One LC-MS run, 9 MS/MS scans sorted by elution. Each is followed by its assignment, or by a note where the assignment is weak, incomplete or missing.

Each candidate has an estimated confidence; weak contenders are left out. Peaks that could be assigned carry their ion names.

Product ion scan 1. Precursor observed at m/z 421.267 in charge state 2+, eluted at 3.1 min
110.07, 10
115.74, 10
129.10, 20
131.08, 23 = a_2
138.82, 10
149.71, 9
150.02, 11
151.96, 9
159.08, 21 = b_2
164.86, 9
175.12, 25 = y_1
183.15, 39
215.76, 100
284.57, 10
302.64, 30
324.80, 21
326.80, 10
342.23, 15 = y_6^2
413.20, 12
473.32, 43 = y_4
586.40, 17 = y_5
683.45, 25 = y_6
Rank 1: GTPIAVKR, very likely, 85%
Monoisotopic mass: 840.5181 Da
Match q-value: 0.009
Stretches of unproven order: G1-T2, A5-K7

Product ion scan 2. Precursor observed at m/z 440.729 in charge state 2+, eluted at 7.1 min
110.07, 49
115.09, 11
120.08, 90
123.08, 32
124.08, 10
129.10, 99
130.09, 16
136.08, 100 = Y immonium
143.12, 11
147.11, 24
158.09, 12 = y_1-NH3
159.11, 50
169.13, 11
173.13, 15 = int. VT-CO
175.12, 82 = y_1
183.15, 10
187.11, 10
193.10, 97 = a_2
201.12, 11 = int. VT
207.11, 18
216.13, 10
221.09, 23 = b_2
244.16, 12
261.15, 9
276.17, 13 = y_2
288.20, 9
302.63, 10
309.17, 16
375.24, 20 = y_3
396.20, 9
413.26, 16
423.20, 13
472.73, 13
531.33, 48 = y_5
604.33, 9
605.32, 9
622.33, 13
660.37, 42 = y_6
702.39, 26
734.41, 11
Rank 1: GYEGVVTR, very likely, 85%
Monoisotopic mass: 879.4450 Da
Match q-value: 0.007
Stretches of unproven order: G1-Y2, G4-V5

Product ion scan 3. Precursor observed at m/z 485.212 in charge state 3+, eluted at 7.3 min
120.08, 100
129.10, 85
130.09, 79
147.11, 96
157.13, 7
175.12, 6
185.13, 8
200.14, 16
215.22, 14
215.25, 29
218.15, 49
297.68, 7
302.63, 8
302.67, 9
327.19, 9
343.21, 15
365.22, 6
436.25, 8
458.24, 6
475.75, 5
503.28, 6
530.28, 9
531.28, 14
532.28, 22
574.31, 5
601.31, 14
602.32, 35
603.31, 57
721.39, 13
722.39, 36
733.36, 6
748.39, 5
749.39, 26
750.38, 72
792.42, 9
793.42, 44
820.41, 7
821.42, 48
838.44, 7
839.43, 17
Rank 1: no confident match

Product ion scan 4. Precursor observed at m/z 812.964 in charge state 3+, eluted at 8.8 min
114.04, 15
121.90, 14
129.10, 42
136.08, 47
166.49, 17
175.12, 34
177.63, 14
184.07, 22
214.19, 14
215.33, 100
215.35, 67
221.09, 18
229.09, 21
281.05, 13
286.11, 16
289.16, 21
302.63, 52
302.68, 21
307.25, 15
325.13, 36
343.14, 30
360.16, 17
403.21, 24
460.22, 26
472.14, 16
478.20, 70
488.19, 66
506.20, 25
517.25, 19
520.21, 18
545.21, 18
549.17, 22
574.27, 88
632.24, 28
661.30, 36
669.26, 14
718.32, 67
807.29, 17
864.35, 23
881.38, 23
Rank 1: no peptide assigned

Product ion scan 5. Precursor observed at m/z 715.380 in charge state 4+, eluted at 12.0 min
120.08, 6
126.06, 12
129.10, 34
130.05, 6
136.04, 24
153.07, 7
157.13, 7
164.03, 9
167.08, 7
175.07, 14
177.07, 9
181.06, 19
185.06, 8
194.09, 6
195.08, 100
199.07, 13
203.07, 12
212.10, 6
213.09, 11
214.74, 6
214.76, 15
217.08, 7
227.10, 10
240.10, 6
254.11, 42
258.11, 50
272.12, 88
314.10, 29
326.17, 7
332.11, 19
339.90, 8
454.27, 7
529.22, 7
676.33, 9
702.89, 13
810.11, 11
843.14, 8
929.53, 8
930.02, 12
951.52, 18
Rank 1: unidentified

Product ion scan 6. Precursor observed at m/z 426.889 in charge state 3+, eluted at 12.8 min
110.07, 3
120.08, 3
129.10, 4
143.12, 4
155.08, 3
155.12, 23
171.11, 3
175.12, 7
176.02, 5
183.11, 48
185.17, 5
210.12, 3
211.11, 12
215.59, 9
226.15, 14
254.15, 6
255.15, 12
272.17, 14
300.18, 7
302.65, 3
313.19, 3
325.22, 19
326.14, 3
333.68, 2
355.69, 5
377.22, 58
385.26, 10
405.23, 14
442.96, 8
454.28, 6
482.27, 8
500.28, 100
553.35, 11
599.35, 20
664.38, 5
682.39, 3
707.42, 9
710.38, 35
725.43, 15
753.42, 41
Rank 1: no peptide assigned

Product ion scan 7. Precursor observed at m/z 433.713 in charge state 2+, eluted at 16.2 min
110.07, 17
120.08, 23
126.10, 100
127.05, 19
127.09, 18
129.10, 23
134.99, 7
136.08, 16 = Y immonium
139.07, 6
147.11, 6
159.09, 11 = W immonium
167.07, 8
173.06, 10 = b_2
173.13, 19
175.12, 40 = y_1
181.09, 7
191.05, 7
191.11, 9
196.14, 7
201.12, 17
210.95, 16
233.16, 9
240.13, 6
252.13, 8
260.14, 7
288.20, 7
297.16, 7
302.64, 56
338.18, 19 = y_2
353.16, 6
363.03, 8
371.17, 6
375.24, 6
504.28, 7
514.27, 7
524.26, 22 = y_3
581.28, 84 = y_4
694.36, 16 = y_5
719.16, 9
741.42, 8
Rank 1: GDLGWYR, very likely, 85%
Monoisotopic mass: 865.4083 Da
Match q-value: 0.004
Stretches of unproven order: G1-D2

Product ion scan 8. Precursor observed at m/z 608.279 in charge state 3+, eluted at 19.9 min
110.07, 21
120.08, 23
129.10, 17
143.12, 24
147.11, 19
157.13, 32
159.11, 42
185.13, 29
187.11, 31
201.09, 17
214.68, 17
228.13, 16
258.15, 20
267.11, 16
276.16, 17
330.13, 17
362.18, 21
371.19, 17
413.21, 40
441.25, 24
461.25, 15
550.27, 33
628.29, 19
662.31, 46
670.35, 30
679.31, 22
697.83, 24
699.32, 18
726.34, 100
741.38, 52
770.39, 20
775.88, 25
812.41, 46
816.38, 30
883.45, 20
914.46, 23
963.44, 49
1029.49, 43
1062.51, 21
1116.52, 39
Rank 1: no reliable match
Seems to contain ions of: IAEEVGAAAAVGAGGFVFHEHHEK, 4+, precursor 609.06. Ions: y_1 147.11, b_2 185.13, y_2 276.16, y_3 413.21, y_4 550.27, b_7 670.35, y_5 679.31, b_8 741.38, b_9 812.41, y_6 816.38, b_10 883.45, y_7 963.44, y_8 1062.51

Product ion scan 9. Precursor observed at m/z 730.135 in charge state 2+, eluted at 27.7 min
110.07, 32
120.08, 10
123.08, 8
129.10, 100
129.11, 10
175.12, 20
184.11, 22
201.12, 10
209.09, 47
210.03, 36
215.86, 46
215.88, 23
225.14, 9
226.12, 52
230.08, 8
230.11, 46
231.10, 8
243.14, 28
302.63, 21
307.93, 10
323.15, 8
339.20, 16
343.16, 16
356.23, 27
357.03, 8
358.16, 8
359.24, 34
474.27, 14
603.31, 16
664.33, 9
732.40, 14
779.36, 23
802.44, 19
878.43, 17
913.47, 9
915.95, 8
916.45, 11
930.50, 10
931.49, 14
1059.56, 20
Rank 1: not identified
Seems to contain ions of: NKLNDLEDALQQAKEDLAR, 3+, precursor 728.71. Ions: y_1 175.12, b_2 243.14, b_3 356.23, y_3 359.24, y_4 474.27, y_5 603.31, y_7 802.44, y_8 930.50

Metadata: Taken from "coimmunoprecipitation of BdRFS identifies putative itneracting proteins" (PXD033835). Sample: Brachypodium distachyon. Cleavage enzyme: trypsin. Recorded with HCD fragmentation (instrument: Q Exactive HF).